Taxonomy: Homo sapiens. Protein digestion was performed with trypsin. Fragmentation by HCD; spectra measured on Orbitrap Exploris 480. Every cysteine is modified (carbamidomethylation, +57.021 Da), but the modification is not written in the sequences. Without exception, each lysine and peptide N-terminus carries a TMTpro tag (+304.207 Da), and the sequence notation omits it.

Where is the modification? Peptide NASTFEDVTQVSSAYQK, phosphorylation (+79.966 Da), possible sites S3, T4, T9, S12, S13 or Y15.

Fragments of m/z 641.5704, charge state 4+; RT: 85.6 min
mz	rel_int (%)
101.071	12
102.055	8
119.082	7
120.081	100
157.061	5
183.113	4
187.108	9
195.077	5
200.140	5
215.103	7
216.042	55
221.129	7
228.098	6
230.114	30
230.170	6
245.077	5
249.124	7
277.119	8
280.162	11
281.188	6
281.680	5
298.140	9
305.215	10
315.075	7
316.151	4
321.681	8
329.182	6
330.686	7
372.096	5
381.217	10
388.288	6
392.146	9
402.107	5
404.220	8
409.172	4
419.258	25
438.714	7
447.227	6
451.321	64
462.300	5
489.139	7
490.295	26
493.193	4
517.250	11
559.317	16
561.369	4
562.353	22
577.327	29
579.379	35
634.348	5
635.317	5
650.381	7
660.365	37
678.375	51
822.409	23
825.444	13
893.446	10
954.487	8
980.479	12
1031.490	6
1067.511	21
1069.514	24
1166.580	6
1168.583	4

Supporting ion data: y4(2+) at 447.227, y3 at 822.409 and y4 at 893.446. Fit: Y15, not S13. Judged by y3 at 822.409, y4 at 893.446 and y5 at 980.479, the fit is to Y15 and not to S12. Looking at y3 at 822.409, y5 at 980.479 and y6 at 1067.511, the match is with Y15, not with T9. Result: site Y15, NASTFEDVTQVSSAY[Phospho]QK.

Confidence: 99%
Fragment ions: Imm-Q (101.071) | Imm-E (102.055) | Imm-F (120.081) | internal VS (187.108) | internal DV (215.103) | Imm-Y(ph) (216.042) | internal TF-CO (221.129) | internal TQ (230.114) | internal ED (245.077) | internal TF (249.124) | internal FE (277.119) | y2-NH3(2+) (281.680) | internal DVT-H2O (298.140) | tag ion (305.215) | internal AY[Phospho] (315.075) | internal DVT (316.151) | internal VTQ (329.182) | internal Y[Phospho]Q (372.096) | internal FED (392.146) | internal SAY[Phospho] (402.107) | b1 (419.258) | y4-NH3(2+) (438.714) | y4(2+) (447.227) | y1 (451.321) | a2 (462.300) | internal SSAY[Phospho] (489.139) | b2 (490.295) | internal TFED (493.193) | b3-H2O (559.317) | y2-H2O (561.369) | y2-NH3 (562.353) | b3 (577.327) | y2 (579.379) | a4 (650.381) | b4-H2O (660.365) | b4 (678.375) | y3 (822.409) | b5 (825.444) | y4 (893.446) | b6 (954.487) | y5 (980.479) | y6 (1067.511) | b7 (1069.514) | y7 (1166.580) | b8 (1168.583)